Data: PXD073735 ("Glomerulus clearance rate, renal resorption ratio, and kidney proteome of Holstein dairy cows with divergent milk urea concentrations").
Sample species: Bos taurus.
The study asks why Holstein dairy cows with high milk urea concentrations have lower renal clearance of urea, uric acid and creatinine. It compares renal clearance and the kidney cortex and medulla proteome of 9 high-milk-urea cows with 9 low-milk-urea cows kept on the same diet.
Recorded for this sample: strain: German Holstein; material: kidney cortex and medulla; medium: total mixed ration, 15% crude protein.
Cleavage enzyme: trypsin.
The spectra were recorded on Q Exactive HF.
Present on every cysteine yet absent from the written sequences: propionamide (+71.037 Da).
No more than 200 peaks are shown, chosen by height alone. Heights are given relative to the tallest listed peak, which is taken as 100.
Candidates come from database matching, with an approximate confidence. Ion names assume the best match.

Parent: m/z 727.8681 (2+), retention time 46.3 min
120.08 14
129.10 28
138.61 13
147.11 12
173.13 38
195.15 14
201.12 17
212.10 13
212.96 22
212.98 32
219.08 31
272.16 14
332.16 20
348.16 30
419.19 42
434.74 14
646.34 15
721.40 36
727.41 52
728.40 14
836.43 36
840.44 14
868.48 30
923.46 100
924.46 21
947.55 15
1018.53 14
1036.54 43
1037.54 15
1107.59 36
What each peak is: 721.40 = y6, 836.43 = y7 +D, 923.46 = y8 +S, 1036.54 = y9 +L, 1107.59 = y10 +A, 201.12 = b2 +SI, 348.16 = b3 +M[Oxidation], 419.19 = b4 +A, 1018.53 = y9-18, 173.13 = a2, 219.08 = int M[Oxidation]A, 272.16 = int ALS, 332.16 = int IM[Oxidation]A, 924.46 = y8 iso1, 1037.54 = y9 iso1
Proposed peptide: SIM[Oxidation]ALSDGGK[Formyl]LYR
Confidence: 0.85
Share of listed intensity explained: 62%; Bond coverage: 6 of 12; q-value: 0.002; Source protein: Calbindin (CALB1, P04467); Location: 237-249; Taxon: Bos taurus; Neutral mass: 1453.722 Da